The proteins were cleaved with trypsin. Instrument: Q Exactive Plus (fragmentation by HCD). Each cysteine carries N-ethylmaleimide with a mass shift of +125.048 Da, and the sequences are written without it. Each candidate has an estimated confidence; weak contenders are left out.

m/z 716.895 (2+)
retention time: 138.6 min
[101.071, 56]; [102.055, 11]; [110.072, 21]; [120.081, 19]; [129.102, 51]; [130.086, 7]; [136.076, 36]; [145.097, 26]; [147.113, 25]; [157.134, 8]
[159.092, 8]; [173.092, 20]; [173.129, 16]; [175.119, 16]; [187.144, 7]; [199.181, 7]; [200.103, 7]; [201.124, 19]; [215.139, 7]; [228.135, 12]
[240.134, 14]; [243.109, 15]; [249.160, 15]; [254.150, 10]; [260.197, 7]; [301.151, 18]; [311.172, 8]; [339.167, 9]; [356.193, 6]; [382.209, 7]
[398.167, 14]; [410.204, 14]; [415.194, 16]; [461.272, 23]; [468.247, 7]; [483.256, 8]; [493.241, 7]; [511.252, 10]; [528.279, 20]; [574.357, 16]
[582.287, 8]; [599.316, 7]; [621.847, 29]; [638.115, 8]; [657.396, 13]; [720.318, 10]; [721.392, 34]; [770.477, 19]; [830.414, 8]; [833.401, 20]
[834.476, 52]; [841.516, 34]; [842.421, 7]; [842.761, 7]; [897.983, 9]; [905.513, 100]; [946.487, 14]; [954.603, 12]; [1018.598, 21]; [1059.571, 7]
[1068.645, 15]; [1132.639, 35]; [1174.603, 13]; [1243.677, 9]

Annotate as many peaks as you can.
147.113  y1 +K
260.197  y2 +L
461.272  y5 +GGS
574.357  y6 +L
721.392  y7 +M(+15.99)
834.476  y8 +I
905.513  y9 +A
1018.598  y10 +L
1132.639  y11 +N
173.092  b2 +TA
301.151  b3 +Q
415.194  b4 +N
528.279  b5 +L
599.316  b6 +A
129.102  y1-H2O
130.086  y1-NH3
657.396  y7-CH4SO
770.477  y8-CH4SO
841.516  y9-CH4SO
954.603  y10-CH4SO
1068.645  y11-CH4SO
1243.677  y12-NH3
621.847  y12-H2O²⁺
398.167  b4-NH3
511.252  b5-NH3
582.287  b6-NH3
145.097  a2
173.129  internal SL-CO
200.103  internal AQ
201.124  internal SL
228.135  internal NL
243.109  internal QN
356.193  internal QNL
101.071  Imm-Q

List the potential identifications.
TAQNLAIM(+15.99)LGGSLK [99%]

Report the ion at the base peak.
The peak at m/z 905.513 comes from y9, that is, the last 9 residues (AIMLGGSLK), charge 1+.

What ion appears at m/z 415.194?
Identity of m/z 415.194: b4 - the first 4 residues (TAQN), charge 1+.

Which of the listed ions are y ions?
y1, y2, y5, y6, y7, y8, y9, y10 and y11.

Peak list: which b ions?
b2, b3, b4, b5 and b6.